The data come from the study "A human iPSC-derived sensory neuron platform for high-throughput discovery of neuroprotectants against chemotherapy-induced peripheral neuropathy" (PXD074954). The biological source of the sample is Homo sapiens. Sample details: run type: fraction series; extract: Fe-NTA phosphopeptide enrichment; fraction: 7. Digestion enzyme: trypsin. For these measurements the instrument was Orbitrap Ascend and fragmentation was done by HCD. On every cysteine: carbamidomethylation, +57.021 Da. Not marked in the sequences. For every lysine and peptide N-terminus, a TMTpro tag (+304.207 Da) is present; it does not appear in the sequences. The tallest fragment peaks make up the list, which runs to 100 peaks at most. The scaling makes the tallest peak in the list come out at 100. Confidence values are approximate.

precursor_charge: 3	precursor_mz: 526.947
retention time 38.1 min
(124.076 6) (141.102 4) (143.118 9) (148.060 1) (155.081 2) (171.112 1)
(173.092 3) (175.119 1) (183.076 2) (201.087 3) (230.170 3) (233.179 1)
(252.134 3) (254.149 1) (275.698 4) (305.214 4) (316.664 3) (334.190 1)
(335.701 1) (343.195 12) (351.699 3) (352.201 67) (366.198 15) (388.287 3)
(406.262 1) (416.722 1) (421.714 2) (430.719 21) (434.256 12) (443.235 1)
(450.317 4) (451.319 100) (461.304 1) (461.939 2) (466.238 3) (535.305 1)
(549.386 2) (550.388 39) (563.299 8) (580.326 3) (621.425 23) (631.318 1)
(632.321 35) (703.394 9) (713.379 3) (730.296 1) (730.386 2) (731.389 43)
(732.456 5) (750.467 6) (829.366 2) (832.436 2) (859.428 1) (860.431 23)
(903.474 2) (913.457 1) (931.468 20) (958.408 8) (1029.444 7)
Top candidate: EES[Phospho]VEAVK - firm
Mods: phosphorylation on S3 | Molecular formula: C53[13C]14H114N11[15N]4O25P | Intensity explained: 65% | Cleavages seen: 7 of 7 | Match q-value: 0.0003 | Protein match: Nestin (NES, P48681) | Location: 812-819 | Organism: Homo sapiens | Precursor neutral mass: 1577.819 Da
Annotated peaks: 143.118 int(AV-CO), 171.112 int(AV), 173.092 int(EA-CO), 183.076 int(EA-H2O), 201.087 int(EA), 275.698 y2^2+, 305.214 tag ion, 406.262 a1, 434.256 b1, 451.319 y1, 535.305 a2, 550.388 y2, 563.299 b2, 621.425 y3, 632.321 b3-H3PO4, 730.296 b3, 731.389 b4-H3PO4, 732.456 y4-H2O, 750.467 y4, 829.366 b4, 860.431 b5-H3PO4, 931.468 b6-H3PO4, 958.408 b5, 1029.444 b6